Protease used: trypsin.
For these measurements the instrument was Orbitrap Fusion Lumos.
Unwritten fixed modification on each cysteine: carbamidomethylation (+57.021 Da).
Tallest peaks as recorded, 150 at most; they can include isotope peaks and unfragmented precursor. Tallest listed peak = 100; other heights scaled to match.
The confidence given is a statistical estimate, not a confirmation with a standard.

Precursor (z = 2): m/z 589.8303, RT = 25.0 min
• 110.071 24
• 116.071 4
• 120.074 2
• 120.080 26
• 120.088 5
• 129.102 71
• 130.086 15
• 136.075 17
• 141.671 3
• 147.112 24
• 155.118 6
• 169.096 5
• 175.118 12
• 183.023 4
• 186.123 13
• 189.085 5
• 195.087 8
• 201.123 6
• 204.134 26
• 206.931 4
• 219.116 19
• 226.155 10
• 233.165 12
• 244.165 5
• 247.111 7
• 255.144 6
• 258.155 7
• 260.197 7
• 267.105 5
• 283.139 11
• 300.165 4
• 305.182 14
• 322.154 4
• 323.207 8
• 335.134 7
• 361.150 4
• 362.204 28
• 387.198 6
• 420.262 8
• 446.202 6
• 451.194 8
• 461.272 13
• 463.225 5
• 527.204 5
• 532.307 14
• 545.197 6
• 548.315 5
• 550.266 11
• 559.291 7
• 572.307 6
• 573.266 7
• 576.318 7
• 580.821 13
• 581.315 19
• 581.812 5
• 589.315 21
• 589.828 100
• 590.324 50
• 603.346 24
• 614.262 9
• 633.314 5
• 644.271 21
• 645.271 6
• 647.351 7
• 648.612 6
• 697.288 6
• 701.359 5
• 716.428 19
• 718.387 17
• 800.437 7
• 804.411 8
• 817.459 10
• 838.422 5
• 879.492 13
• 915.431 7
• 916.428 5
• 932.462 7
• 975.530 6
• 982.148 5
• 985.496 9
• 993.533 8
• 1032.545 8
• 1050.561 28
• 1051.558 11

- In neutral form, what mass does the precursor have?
  Subtract 1.00728 from the m/z and multiply the result by 2: 1177.646 Da.

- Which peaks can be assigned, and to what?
  129.102 y1-H2O, 130.086 y1-NH3, 136.075 immonium Y, 147.112 y1, 169.096 b2-NH3, 186.123 b2, 204.134 y2, 283.139 b3-NH3, 300.165 b3, 305.182 y3, 335.134 int(GNY), 362.204 y4, 446.202 b4-NH3, 461.272 y5, 463.225 b4, 532.307 y6, 548.315 a5, 559.291 b5-NH3, 576.318 b5, 580.821 parent-H2O++, 581.315 parent-NH3++, 581.812 parent-NH3++ iso1, 589.828 parent++, 603.346 y7, 647.351 b6, 701.359 b7-NH3, 716.428 y8, 718.387 b7, 800.437 b8-NH3, 817.459 b8, 879.492 y9, 975.530 b10, 993.533 y10, 1032.545 b11, 1050.561 y11, 1051.558 y11 iso1

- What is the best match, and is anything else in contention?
  KGNYLAAVGTGK, probability 99%

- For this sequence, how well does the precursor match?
  The m/z should be 589.8300 in theory, so the error is +0.4 ppm.

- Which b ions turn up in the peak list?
  b2, b3, b4, b5, b6, b7, b8, b10 and b11.